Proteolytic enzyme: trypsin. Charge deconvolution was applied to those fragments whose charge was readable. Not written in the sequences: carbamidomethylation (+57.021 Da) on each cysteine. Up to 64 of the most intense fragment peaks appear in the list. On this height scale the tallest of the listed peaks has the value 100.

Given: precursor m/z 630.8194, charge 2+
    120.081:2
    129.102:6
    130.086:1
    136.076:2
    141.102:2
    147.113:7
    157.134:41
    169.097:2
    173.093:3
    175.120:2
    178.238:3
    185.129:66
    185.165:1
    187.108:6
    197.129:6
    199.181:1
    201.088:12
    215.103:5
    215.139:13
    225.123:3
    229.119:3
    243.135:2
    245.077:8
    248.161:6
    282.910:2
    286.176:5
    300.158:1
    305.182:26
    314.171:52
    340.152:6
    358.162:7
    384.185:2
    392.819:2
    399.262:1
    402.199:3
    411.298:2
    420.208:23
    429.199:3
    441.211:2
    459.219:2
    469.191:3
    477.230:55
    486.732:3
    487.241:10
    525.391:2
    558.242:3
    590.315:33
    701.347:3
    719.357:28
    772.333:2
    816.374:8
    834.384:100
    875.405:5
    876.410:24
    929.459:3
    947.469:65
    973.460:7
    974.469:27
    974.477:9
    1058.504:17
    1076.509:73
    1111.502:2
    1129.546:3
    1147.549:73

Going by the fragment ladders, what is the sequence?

The precursor m/z of 630.8194 at charge 2+ translates to a neutral mass of 1259.624 Da.

y series read C-terminus first; origin at water plus a proton (19.018):
y1 147.113: +128.095 = K
y2 248.161: +101.048 = T
y3 305.182: +57.021 = G
y4 420.208: +115.026 = perhaps D
y5 477.230: +57.022 = G
y6 590.315: +113.085 = L/I
y7 719.357: +129.042 = E
y8 834.384: +115.027 = D
y9 947.469: +113.085 = L/I
y10 1076.509: +129.040 = E
y11 1147.549: +71.040 = A
Delta mass, final y ion to intact peptide (MH+): 113.08 = L/I

b ions in order from the N-terminus, measured from a proton (1.007):
b2 185.129: +184.122 = a gap that fits A + L/I (order open)
b3 314.171: +129.042 = E

That gives LAELDELG[115.026]GTK; these steps do not settle the rest. Leu and Ile weigh the same, so both are written L.

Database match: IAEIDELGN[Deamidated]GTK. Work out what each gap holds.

115.026 = N[Deamidated] (calculated 115.027)
Calculated mass 1259.625 Da; observed 1259.624 Da.

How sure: very strong, 99%
Interpreted peaks: y1 147.11; y2 248.16; y3 305.18; y4 420.21; y5 477.23; y6 590.32; y7 719.36; y8 834.38; y9 947.47; y10 1076.51; y11 1147.55; b2 185.13; b3 314.17; y1-H2O 129.10; y1-NH3 130.09; y4-H2O 402.20; y5-H2O 459.22; y7-H2O 701.35; y8-H2O 816.37; y9-H2O 929.46; y10-H2O 1058.50; y11-H2O 1129.55; a2 157.13; a3 286.18; internal AE-CO 173.09; internal AE 201.09; internal EI-CO 215.14; internal EI-H2O 225.12; internal ID 229.12; internal EI 243.14; internal DE 245.08; internal ELG 300.16; internal EID-H2O 340.15; internal EID 358.16; internal AEID 429.20